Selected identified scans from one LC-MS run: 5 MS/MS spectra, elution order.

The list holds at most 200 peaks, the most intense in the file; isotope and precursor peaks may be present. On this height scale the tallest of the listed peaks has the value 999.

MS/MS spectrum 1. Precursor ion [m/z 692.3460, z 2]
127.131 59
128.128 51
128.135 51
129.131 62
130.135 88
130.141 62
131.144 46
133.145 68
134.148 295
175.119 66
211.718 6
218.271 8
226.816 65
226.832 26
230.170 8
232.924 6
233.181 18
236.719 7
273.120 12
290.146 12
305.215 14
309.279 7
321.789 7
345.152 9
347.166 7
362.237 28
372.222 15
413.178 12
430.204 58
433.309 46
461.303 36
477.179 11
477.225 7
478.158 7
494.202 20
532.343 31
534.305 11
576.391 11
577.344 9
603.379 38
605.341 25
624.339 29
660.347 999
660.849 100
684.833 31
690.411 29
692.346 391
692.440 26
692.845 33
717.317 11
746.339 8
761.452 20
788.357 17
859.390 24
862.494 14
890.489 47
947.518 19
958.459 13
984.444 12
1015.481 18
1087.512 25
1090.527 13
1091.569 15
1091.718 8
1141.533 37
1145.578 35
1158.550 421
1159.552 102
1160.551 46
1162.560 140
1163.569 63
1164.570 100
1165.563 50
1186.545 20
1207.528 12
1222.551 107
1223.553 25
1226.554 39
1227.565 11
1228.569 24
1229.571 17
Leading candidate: [+304.2071]-GVAASAEGM[+15.9949]DR
Confidence: 90%
Alternatives: none
Modifications: a TMTpro tag on the N-terminus and oxidation on M9
Mass error: -0.7 ppm
Bonds covered: 10 of 10
Source protein: Uridylate kinase (pyrH, Q6MGY5)
Annotated peaks: prec-CH4SO 2+ at 660.347, prec 2+ at 692.346, tag reporter at 134.148, prec-CH4SO 2+ isotope at 660.849, tag reporter at 130.135, tag reporter at 133.145, y1 at 175.119, tag reporter at 130.141, tag reporter at 129.131, tag reporter at 127.131, y4-CH4SO at 430.204, tag reporter at 128.135, tag reporter at 128.128, b7 at 890.489, a2 at 433.309, tag reporter at 131.144, b4 at 603.379, b2 at 461.303, b10-CH4SO at 1145.578, prec 2+ isotope at 692.845, b3 at 532.343, b5 at 690.411, b1 at 362.237, y9-CH4SO at 859.390, b6 at 761.452, y4 at 494.202, b8 at 947.518, y8-CH4SO at 788.357, a7 at 862.494, tag ion at 305.215, y10-CH4SO at 958.459, y2 at 290.146, y2-NH3 at 273.120, y7-CH4SO at 717.317, y4-NH3 at 477.179

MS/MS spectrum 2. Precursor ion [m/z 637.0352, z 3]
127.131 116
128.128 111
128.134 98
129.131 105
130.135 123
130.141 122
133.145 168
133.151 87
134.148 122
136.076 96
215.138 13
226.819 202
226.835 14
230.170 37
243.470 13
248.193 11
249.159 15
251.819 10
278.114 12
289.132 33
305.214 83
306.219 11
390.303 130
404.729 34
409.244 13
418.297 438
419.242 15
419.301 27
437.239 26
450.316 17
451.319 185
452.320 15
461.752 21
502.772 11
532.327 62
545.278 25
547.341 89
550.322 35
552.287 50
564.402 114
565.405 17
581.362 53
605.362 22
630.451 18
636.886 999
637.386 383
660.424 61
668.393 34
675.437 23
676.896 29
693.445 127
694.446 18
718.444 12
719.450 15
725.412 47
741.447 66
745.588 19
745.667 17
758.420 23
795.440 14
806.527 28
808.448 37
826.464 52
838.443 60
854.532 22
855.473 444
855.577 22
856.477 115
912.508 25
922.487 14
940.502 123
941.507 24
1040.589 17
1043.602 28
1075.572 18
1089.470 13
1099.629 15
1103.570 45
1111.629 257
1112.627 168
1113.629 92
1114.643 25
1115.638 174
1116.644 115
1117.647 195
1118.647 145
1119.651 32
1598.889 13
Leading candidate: [+304.2071]-LYSGTNYIELK[+304.2071]
Confidence: 99%
Alternatives: none
Modifications: a TMTpro tag on the N-terminus and a TMTpro tag on K11
Mass error: -0.8 ppm
Bonds covered: 10 of 10
Source protein: Cell wall surface anchor family protein (Bd2133, Q6ML84)
Annotated peaks: b1 at 418.297, y1 at 451.319, tag reporter at 133.145, a1 at 390.303, y3 at 693.445, tag reporter at 130.135, b6 at 940.502, tag reporter at 134.148, tag reporter at 130.141, tag reporter at 127.131, y2 at 564.402, tag reporter at 128.128, tag reporter at 129.131, tag reporter at 128.134, immonium Y at 136.076, tag reporter at 133.151, tag ion at 305.214, b2 at 581.362, b5 at 826.464, b4 at 725.412, b7 at 1103.570, b5-H2O at 808.448, b3 at 668.393, y4 at 806.527, b1 isotope at 419.301, a6 at 912.508, b6 isotope at 941.507, y3-H2O at 675.437, y3 isotope at 694.446, a7 at 1075.572, y2 isotope at 565.405, y1 isotope at 452.320, b6-H2O at 922.487, tag ion isotope at 306.219
Likely interfering peptide: [+304.2071]-IPPEILMR (2+, m/z 636.89): y3 at 419.242, y4 at 532.327, b4 at 741.447, y6 at 758.420, b5 at 854.532, y7 at 855.473

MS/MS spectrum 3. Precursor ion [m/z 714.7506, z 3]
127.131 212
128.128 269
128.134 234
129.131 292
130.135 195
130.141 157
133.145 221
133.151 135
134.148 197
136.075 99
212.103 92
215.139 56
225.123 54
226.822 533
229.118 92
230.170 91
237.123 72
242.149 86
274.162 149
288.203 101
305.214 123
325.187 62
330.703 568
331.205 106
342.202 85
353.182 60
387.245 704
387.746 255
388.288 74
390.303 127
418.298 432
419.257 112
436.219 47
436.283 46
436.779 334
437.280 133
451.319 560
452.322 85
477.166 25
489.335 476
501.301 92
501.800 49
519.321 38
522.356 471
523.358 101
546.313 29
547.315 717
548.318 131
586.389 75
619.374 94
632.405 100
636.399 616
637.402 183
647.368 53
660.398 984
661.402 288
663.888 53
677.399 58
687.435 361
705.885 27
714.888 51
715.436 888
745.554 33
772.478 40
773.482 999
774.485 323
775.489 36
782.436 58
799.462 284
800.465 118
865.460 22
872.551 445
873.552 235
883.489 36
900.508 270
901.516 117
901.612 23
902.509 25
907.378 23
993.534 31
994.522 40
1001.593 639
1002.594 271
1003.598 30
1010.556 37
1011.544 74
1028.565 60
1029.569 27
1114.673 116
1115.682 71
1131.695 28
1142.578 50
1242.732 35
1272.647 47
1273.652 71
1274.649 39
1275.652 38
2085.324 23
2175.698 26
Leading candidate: [+304.2071]-NQILVELQTYNAK[+304.2071]
Confidence: 99%
Alternatives: none
Modifications: a TMTpro tag on the N-terminus and a TMTpro tag on K13
Mass error: -1.9 ppm
Bonds covered: 12 of 12
Source protein: Fimbrial assembly membrane protein (pilN, Q6MPI9)
Annotated peaks: b4 at 773.482, b3 at 660.398, b2 at 547.315, b6 at 1001.593, y3 at 636.399, y1 at 451.319, y2 at 522.356, b5 at 872.551, b4 isotope at 774.485, tag reporter at 129.131, b3 isotope at 661.402, y4 at 799.462, b6 isotope at 1002.594, y5 at 900.508, tag reporter at 128.128, b5 isotope at 873.552, tag reporter at 128.134, tag reporter at 133.145, tag reporter at 127.131, tag reporter at 134.148, tag reporter at 130.135, y3 isotope at 637.402, tag reporter at 130.141, tag reporter at 133.151, b2 isotope at 548.318, tag ion at 305.214, y4 isotope at 800.465, y5 isotope at 901.516, b7 at 1114.673, b1 at 419.257, y2 isotope at 523.358, a3 at 632.405, immonium Y at 136.075, y3-NH3 at 619.374, internal VE at 229.118, internal QI at 242.149, internal LVE at 342.202, y1 isotope at 452.322, y6-NH3 at 1011.544, b7 isotope at 1115.682, y6 at 1028.565, y4-NH3 at 782.436, a2 at 519.321, y6-H2O at 1010.556, b4 2nd isotope at 775.489, y5-NH3 at 883.489, b8 at 1242.732, b6 2nd isotope at 1003.598, y6 isotope at 1029.569

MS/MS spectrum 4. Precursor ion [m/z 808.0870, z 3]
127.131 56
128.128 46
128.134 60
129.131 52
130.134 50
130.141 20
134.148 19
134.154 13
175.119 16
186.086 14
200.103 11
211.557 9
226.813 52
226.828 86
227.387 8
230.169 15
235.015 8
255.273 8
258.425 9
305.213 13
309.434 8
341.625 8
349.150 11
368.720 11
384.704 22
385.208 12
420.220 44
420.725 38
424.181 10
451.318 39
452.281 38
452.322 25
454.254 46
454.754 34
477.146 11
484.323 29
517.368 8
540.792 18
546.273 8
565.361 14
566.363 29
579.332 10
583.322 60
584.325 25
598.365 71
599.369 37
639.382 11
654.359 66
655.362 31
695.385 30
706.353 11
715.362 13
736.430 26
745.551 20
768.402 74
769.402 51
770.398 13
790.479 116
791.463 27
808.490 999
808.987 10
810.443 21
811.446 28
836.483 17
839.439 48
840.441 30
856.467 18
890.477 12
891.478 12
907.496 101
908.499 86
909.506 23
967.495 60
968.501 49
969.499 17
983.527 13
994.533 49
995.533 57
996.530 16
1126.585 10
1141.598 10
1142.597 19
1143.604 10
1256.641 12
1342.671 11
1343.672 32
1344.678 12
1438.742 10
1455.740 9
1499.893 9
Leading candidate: [+304.2071]-FMANAQISNFSPPDNPIVR
Confidence: 99%
Alternatives: none
Modifications: a TMTpro tag on the N-terminus
Mass error: -1.8 ppm
Bonds covered: 14 of 18
Source protein: Mechanosensitive ion channel MscS domain-containing protein (Bd2063, Q6MLE8)
Annotated peaks: y8 at 907.496, y8 isotope at 908.499, b4 at 768.402, y5 at 598.365, b3 at 654.359, b2 at 583.322, b6 at 967.495, tag reporter at 128.134, y9 isotope at 995.533, tag reporter at 127.131, tag reporter at 129.131, b4 isotope at 769.402, tag reporter at 130.134, y9 at 994.533, b6 isotope at 968.501, b5 at 839.439, tag reporter at 128.128, y8 2+ at 454.254, b1 at 452.281, y5 isotope at 599.369, y8 2+ isotope at 454.754, b3 isotope at 655.362, b5 isotope at 840.441, y6-H2O at 695.385, y4 at 484.323, a5 at 811.446, b2 isotope at 584.325, y8 2nd isotope at 909.506, y7 at 810.443, tag reporter at 130.141, tag reporter at 134.148, b6 2nd isotope at 969.499, y9 2nd isotope at 996.530, y1 at 175.119, internal AN at 186.086, tag ion at 305.213, b4 2nd isotope at 770.398, tag reporter at 134.154, y8-NH3 isotope at 891.478, y8-NH3 at 890.477, internal SNF at 349.150, y12 at 1342.671, internal AQ at 200.103, y10 at 1141.598, internal PPDN at 424.181

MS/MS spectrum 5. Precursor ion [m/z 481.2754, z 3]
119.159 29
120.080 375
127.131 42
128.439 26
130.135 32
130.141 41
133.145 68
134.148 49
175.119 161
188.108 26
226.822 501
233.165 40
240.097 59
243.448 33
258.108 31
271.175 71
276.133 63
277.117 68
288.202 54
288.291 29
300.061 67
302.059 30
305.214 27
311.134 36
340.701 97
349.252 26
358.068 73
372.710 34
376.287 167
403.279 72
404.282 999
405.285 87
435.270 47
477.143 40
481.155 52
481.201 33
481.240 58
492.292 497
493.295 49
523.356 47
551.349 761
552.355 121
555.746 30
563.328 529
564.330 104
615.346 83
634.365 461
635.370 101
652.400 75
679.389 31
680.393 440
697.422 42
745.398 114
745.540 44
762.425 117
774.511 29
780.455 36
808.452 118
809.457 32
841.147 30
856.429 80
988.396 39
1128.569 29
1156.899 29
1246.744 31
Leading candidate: [+304.2071]-VFEQAAGFLR
Confidence: 99%
Alternatives: none
Modifications: a TMTpro tag on the N-terminus
Mass error: -0.4 ppm
Bonds covered: 9 of 9
Source protein: S1 motif domain-containing protein (Bd0954, Q6MPA5)
Annotated peaks: b1 at 404.282, b2 at 551.349, y5 at 563.328, y4 at 492.292, y6 at 634.365, b3 at 680.393, immonium F at 120.080, a1 at 376.287, y1 at 175.119, b2 isotope at 552.355, b4 at 808.452, y7 at 762.425, y7-NH3 at 745.398, y5 isotope at 564.330, y6 isotope at 635.370, b1 isotope at 405.285, a3 at 652.400, y2-NH3 at 271.175, tag reporter at 133.145, internal FE at 277.117, internal AGF at 276.133, internal EQ-H2O at 240.097, y2 at 288.202, tag reporter at 134.148, y4 isotope at 493.295, a2 at 523.356, y3 at 435.270, tag reporter at 127.131, tag reporter at 130.141, a4 at 780.455, tag reporter at 130.135, b4 isotope at 809.457, internal EQ at 258.108, tag ion at 305.214

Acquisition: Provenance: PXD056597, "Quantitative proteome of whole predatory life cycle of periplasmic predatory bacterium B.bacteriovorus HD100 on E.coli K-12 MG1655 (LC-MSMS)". Sampled organism(s): Bdellovibrio bacteriovorus HD100. Recorded for this sample: strain: HD100 and K-12 MG1655; material: cell pellet; genotype: wild type; medium: Ca/HEPES buffer. For digestion, trypsin was used. Spectra were acquired on Orbitrap Fusion Lumos.